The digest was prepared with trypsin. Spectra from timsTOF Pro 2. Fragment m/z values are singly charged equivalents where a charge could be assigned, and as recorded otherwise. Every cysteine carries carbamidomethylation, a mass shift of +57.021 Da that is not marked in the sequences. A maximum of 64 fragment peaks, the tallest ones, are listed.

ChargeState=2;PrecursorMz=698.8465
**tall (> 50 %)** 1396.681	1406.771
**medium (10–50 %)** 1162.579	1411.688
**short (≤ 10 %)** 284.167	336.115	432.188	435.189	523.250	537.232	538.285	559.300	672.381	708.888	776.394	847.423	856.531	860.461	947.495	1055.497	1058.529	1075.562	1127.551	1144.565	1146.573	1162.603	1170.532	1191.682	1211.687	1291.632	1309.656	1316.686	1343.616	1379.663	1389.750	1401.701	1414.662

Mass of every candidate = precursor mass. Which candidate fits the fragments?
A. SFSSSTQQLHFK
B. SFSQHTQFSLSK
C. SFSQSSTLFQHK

Answer: C
Counting the matched b and y ions gives 5 for A, 5 for B and 10 for C.

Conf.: firm
Peak labels:
ion	m/z
y2 +HK	284.167
y4 +FQ	559.300
y5 +L	672.381
y7 +ST	860.461
y8 +S	947.495
y9 +Q	1075.562
y9^2+	538.285
y10 +S	1162.579
y11 +F	1309.656
b5	537.232
y9-NH3	1058.529
y10-H2O	1144.565
y11-H2O	1291.632
b4-H2O	432.188
precursor	1396.681